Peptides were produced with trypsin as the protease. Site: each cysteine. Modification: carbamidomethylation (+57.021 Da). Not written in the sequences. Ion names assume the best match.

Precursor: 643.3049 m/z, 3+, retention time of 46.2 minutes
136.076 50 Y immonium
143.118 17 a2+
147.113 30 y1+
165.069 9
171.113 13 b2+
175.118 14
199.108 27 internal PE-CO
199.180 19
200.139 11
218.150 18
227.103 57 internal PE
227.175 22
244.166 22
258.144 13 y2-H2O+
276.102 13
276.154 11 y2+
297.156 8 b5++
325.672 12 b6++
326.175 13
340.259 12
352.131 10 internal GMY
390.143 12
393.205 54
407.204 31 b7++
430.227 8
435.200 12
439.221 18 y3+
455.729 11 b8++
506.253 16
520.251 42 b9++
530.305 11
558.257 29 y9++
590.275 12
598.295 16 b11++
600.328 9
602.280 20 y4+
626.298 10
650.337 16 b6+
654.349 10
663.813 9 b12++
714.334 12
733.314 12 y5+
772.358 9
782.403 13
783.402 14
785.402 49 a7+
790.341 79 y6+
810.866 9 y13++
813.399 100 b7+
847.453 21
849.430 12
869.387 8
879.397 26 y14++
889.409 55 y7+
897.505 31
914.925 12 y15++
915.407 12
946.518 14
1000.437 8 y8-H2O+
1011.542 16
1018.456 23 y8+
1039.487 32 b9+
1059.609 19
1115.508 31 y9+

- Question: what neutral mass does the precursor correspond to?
  With 1.00728 as the proton mass, (m/z − 1.00728) × 3 = 1926.893 Da.

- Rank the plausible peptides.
  1) VAHREGYPEVGMYYEK	secure

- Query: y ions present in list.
  y1, y2, y3, y4, y5, y6, y7, y8, y9, y13, y14 and y15.

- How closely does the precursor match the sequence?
  Calculation gives m/z 643.3051, hence an error of -0.3 ppm.

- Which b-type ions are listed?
  b2, b5, b6, b7, b8, b9, b11 and b12.